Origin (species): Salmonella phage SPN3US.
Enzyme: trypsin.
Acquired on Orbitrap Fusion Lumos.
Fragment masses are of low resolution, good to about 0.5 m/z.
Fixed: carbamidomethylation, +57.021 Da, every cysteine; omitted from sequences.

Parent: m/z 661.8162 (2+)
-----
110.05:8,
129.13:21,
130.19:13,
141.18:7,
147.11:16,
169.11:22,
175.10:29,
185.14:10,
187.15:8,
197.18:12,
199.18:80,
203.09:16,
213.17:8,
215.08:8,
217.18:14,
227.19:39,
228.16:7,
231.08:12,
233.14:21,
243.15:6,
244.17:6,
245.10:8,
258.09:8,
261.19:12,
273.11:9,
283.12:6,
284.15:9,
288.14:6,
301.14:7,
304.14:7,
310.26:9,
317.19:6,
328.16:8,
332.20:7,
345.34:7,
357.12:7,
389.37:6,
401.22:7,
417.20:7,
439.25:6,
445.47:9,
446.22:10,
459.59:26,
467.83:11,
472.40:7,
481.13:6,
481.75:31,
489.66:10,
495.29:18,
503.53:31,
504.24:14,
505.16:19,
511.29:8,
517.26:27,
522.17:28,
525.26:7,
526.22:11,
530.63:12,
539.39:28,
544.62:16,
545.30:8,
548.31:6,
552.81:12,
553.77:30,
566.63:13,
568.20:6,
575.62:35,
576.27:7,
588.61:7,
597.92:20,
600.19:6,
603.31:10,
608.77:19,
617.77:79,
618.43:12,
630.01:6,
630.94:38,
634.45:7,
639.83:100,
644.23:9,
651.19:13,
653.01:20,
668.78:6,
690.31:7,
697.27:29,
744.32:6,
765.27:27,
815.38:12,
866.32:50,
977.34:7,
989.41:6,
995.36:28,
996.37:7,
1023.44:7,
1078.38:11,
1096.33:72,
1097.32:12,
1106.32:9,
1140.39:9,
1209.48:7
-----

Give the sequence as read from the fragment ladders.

Precursor m/z = 661.8162, charge = 2+, neutral mass = 1321.618 Da.

y series read C-terminus first; origin at water plus a proton (19.018):
y1 175.10: +156.08 = R
y2 304.14: +129.04 = E
y? 522.17: +218.03 = possibly A + F, or A + M(+15.99), or M + S
y? 651.19: +129.02 = E
y? 765.27: +114.08 = N
y? 866.32: +101.05 = T
y? 995.36: +129.04 = E
y? 1096.33: +100.97 = T
y? 1209.48: +113.15 = L/I
Last y -> MH+ (whole peptide): 113.15 = L/I

b series, N-terminal end first, starting from the mass of a proton (1.007):
b2 227.19: +226.18 = possibly E + P, or L/I + L/I
b3 328.16: +100.97 = T

Partial sequence: LLTETNE[218.03]ER. L stands for leucine or isoleucine, which have the same mass.

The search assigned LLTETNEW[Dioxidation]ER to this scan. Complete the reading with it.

The gap of 218.03 is W[Dioxidation], calculated 218.069.
Calculated mass 1321.615 Da; observed 1321.618 Da.

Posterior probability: 0.90
Peak labels: y_1 175.10 | a_2 199.18 | b_2 227.19 | y_2 304.14 | b_3-18 310.26 | b_3 328.16 | b_4-18 439.25 | y_3-17 505.16 | y_3 522.17 | y_4 651.19 | p-18^2 653.01 | y_5 765.27 | y_6 866.32 | y_7-18 977.34 | y_7 995.36 | y_7+i 996.37 | y_8-18 1078.38 | y_8 1096.33 | y_8+i 1097.32 | y_9 1209.48